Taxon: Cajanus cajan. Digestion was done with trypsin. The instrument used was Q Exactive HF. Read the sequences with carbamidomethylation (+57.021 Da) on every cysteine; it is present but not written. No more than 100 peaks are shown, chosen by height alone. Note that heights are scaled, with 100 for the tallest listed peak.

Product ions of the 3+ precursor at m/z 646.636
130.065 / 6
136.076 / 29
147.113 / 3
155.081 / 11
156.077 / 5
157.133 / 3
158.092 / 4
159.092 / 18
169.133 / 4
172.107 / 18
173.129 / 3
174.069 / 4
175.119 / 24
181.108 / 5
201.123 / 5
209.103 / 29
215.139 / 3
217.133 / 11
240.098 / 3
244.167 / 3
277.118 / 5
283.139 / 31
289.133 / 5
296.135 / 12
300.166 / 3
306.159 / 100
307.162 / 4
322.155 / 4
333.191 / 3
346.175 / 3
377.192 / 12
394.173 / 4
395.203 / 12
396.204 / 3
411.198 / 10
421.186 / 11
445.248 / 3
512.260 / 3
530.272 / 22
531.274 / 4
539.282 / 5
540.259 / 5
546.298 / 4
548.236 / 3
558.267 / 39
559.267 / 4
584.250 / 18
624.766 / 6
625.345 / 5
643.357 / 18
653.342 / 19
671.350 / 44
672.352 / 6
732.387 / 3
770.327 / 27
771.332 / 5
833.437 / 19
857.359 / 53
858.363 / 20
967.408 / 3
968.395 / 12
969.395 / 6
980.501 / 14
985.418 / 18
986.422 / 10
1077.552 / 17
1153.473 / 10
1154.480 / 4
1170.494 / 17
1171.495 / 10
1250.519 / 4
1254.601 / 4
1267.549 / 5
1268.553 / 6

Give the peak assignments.
y2 (306.159); y6 (857.359); b6 (671.350); b5 (558.267); int. PGQ (283.139); imm. Y (136.076); b2 (209.103); y5 (770.327); y1 (175.119); a5 (530.272); y6 iso1 (858.363); b6-H2O (653.342); imm. W (159.092); y4 (584.250); a6 (643.357); y7 (985.418); y9 (1170.494); b3 (296.135); b4-H2O (377.192); y7-NH3 (968.395); b4 (395.203); int. PG (155.081); y3 (421.186); y9-NH3 (1153.473); int. PGQQ (411.198); y7 iso1 (986.422); y9 iso1 (1171.495); y10 iso1 (1268.553); y7-NH3 iso1 (969.395); b6 iso1 (672.352); a2 (181.108); y5 iso1 (771.332); y2-NH3 (289.133); b5-H2O (540.259); y10 (1267.549); y1-NH3 (158.092); y9-NH3 iso1 (1154.480); y10-NH3 (1250.519); b5 iso1 (559.267); a5 iso1 (531.274); y2 iso1 (307.162); y7-H2O (967.408); y8-H2O++ (548.236); b4 iso1 (396.204)

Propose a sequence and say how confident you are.
HASVYLPGQQSWYDMR
Estimated probability: 0.99

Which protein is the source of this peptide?
Probable glucan 1,3-alpha-glucosidase (KK1_030907, A0A151RY22), residues 614 to 629.